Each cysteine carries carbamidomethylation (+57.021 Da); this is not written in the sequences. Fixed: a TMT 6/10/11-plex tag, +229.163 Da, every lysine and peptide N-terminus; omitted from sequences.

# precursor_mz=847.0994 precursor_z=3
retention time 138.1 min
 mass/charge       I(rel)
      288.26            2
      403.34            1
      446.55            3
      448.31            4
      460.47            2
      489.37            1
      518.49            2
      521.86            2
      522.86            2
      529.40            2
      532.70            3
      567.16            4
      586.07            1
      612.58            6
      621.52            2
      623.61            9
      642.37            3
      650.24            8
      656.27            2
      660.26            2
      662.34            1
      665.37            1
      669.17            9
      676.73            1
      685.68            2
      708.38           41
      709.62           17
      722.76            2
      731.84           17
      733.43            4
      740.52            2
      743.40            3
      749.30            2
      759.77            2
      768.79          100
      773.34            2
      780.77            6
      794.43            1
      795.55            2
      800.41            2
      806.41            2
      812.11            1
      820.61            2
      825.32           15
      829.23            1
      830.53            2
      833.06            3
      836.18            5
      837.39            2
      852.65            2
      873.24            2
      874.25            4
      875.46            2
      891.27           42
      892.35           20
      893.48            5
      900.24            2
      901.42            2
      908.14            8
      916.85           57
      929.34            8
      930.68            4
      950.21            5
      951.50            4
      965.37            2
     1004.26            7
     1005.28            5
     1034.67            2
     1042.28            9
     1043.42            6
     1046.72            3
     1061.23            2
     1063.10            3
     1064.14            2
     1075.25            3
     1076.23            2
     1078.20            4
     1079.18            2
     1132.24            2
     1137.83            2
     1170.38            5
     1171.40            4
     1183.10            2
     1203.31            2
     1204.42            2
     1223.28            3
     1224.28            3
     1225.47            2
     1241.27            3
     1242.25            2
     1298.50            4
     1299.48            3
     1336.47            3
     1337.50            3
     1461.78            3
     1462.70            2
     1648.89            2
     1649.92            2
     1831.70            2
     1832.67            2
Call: VAEITGEIQQYQNQPYCLR
Confidence: very strong, 99%
Modifications: only the fixed ones | Chemical formula: C108[13C]4H176N29[15N]O35S | Error: +0.9 ppm | Backbone bonds with an ion: 11 of 18 | Precursor neutral mass: 2538.276 Da
Interpreted peaks:
| m/z | ion |
|---|---|
| 642.37 | b4 |
| 708.38 | y5 |
| 731.84 | b11 2+ |
| 743.40 | b5 |
| 836.18 | y6 |
| 916.85 | b14 2+ |
| 929.34 | b7 |
| 950.21 | y7 |
| 1042.28 | b8 |
| 1043.42 | b8 iso1 |
| 1078.20 | y8 |
| 1079.18 | y8 iso1 |
| 1170.38 | b9 |
| 1171.40 | b9 iso1 |
| 1183.10 | b18 2+ |
| 1241.27 | y9 |
| 1242.25 | y9 iso1 |
| 1298.50 | b10 |
| 1299.48 | b10 iso1 |

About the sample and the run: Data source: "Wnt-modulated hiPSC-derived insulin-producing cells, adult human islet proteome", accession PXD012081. Sample: Homo sapiens. Protease: trypsin. These are CID spectra acquired on Orbitrap Fusion. The fragment scans are low resolution (about ±0.5 m/z).